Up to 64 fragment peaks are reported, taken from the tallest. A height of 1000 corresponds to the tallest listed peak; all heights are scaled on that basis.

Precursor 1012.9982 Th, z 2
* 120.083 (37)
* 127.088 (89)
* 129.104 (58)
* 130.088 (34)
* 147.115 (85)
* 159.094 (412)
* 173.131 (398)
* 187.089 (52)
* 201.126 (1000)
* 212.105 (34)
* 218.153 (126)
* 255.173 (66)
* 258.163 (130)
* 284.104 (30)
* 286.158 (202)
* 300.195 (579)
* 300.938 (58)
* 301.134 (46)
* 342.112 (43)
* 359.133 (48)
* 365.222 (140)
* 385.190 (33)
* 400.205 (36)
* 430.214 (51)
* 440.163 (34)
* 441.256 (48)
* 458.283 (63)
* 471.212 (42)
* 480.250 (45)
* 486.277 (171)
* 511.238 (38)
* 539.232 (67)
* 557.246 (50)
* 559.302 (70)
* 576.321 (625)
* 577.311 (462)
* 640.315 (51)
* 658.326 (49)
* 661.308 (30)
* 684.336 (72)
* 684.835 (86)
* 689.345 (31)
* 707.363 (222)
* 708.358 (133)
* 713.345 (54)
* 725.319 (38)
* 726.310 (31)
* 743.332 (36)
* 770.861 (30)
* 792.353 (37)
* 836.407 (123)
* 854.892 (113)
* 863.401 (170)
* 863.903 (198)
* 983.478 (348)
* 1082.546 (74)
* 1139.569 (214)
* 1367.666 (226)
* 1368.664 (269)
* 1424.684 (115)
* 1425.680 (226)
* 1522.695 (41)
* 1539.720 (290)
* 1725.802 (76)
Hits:
* TVVWN[Deamidated]GPMGVFEMPNFAK: 90%
Elemental formula: C94H137N21O25S2
Theoretical neutral mass: 2023.9536 Da
Cleavages seen: 14 of 17
Precursor neutral mass: 2023.982 Da
Stretches of unproven order: T1-V2, P7-M8, P14-N15
Ion assignments: 201.126 = b(2), 576.321 = y(5), 300.195 = b(3), 159.094 = Imm-W, 173.131 = a(2), 983.478 = y(8), 1539.720 = y(14), 1368.664 = y(12) iso1, 1367.666 = y(12), 707.363 = y(6), 1139.569 = y(10), 286.158 = internal-VW, 863.903 = y(15)^2 iso1, 486.277 = b(4), 863.401 = y(15)^2, 365.222 = y(3), 258.163 = internal-VW-CO, 218.153 = y(2), 836.407 = y(7), 1424.684 = y(13), 854.892 = y(15)-NH3^2, 684.835 = y(12)^2 iso1, 147.115 = y(1), 1725.802 = y(15), 1082.546 = y(9), 684.336 = y(12)^2, 458.283 = a(4), 129.104 = y(1)-H2O, 640.315 = b(6)-H2O, 430.214 = internal-PNFA, 658.326 = b(6), 1522.695 = y(14)-NH3, 120.083 = Imm-F, 130.088 = y(1)-NH3, 212.105 = internal-PN, 661.308 = internal-PMGVFE

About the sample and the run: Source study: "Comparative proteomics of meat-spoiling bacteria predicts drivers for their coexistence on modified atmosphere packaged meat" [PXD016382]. The sample: material: bacterial cells; medium: meat simulation medium; time: exponential growth phase. Digestion protease: trypsin. Spectra were recorded on Q Exactive HF-X using HCD fragmentation.